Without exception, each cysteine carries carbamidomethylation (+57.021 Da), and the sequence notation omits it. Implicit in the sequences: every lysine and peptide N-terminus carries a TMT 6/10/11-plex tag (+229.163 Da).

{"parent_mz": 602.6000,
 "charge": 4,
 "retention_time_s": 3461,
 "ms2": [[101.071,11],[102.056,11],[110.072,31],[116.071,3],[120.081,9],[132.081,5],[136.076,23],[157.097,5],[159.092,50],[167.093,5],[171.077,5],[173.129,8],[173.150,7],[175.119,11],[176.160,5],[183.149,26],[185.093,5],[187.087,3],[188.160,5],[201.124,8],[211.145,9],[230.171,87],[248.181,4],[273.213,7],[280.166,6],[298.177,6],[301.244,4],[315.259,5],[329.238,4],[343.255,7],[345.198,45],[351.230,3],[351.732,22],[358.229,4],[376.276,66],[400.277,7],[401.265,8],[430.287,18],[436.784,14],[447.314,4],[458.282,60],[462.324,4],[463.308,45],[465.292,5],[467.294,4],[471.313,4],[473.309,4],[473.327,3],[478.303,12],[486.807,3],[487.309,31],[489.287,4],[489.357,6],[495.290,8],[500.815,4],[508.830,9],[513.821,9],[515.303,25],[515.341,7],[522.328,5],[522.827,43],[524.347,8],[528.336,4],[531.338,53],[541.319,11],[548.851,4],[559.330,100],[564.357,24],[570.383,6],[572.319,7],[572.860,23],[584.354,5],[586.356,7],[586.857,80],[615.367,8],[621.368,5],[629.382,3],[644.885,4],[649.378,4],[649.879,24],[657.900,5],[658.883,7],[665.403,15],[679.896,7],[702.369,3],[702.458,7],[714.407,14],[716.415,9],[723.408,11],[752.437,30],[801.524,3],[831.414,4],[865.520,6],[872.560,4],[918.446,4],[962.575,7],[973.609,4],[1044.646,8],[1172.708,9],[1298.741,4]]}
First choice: KDVATAQWSPLSTTSK
Conf.: fairly confident, 90%
PTMs: only the fixed ones | Error: -0.8 ppm | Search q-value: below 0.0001 | Precursor neutral mass: 2406.371 Da | Order not shown by the fragments: K1-D2
Annotation:
Imm-Q 101.071
Imm-W 159.092
cleaved tag 230.171
internal-SPL-H2O 280.166
internal-SPL 298.177
b2++ 351.732
y1 376.276
b3++ 401.265
b4++ 436.784
y2 463.308
b5-H2O++ 478.303
b5++ 487.309
b6-H2O++ 513.821
b6++ 522.827
y3 564.357
b7++ 586.857
y4 665.403
b8++ 679.896
b2 702.458
b9-H2O++ 714.407
b9++ 723.408
y5 752.437
b3 801.524
y6 865.520
b4 872.560
y7 962.575
b5 973.609
b6 1044.646
b7 1172.708

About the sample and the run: Taxon: Mus musculus. Sample conditions: material: skeletal muscle. Digestion: trypsin. The measurements were made on Q Exactive HF.